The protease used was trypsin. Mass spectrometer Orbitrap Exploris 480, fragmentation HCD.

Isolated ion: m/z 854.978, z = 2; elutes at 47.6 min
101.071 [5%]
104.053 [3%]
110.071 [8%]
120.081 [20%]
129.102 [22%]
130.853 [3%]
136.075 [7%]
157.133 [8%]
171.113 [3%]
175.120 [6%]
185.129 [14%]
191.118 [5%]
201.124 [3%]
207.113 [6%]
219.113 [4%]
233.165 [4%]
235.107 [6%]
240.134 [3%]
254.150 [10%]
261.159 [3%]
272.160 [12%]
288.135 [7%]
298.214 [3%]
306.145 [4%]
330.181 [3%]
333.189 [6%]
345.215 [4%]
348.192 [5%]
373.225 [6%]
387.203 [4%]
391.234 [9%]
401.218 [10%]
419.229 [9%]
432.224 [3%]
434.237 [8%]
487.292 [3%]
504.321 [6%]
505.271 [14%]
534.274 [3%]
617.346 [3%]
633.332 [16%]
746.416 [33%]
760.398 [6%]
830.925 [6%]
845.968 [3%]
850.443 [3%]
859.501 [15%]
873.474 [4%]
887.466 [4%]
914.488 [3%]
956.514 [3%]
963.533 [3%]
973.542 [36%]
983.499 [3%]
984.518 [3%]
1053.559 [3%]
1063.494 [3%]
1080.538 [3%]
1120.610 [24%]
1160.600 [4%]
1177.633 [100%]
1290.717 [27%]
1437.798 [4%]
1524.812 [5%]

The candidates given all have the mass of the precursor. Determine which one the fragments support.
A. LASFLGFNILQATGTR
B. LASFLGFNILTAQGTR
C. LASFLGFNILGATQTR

A, peptide LASFLGFNILQATGTR.

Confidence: very high, 99%
Interpreted peaks: 101.07 = Q immonium, 120.08 = F immonium, 157.13 = a2, 171.11 = int LG, 175.12 = y1, 185.13 = b2, 207.11 = int SF-CO, 233.17 = int FL-CO, 235.11 = int SF, 254.15 = b3-H2O, 261.16 = int FL, 272.16 = b3, 288.14 = int ASF-H2O, 306.15 = int ASF, 330.18 = int SFL-H2O, 333.19 = y3, 348.19 = int SFL, 391.23 = a4, 401.22 = b4-H2O, 419.23 = b4, 432.22 = int LGFN, 434.24 = y4, 505.27 = y5, 633.33 = y6, 746.42 = y7, 845.97 = prec-H2O^2, 850.44 = b8, 859.50 = y8, 956.51 = y9-NH3, 963.53 = b9, 973.54 = y9, 1120.61 = y10, 1160.60 = y11-NH3, 1177.63 = y11, 1290.72 = y12, 1437.80 = y13, 1524.81 = y14